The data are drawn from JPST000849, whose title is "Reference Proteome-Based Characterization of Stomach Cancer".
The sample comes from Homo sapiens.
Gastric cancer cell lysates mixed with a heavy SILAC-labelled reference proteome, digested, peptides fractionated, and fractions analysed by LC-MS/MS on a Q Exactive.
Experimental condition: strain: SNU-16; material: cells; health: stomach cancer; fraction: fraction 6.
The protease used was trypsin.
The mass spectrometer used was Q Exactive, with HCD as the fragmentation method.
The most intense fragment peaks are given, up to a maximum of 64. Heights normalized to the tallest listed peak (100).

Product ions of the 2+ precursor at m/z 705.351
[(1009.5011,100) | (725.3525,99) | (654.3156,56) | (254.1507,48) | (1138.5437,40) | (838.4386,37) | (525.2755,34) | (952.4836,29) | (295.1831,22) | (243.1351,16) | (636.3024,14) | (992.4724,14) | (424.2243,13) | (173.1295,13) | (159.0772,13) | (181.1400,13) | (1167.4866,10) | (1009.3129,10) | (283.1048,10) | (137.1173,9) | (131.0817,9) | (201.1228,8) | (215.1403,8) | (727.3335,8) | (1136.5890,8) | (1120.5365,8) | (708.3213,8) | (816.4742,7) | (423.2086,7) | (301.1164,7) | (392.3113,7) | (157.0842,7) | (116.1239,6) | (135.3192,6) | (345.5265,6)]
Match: ASLEGNLAETENR[+6.0201], very strong
Monoisotopic mass: 1408.6890 Da
Bonds covered: 11 of 12
Protein: Keratin, type I cytoskeletal 17 (KRT17, Q04695)
Residues: 322-334
Taxon: Homo sapiens
Precursor neutral mass: 1408.687 Da
Order not shown by the fragments: A1-S2
Peak annotations: y9 = 1009.50 | y6 = 725.35 | y5 = 654.32 | b3-18 = 254.15 | y10 = 1138.54 | y7 = 838.44 | y4 = 525.28 | y8 = 952.48 | y2 = 295.18 | LE internal = 243.14 | y5-18 = 636.30 | y9-17 = 992.47 | y3 = 424.22 | SL-28 internal = 173.13 | b2 = 159.08 | y1 = 181.14 | EGN-18 internal = 283.10 | a2 = 131.08 | SL internal = 201.12 | LE-28 internal = 215.14 | y10-18 = 1120.54 | y6-17 = 708.32 | EGN internal = 301.12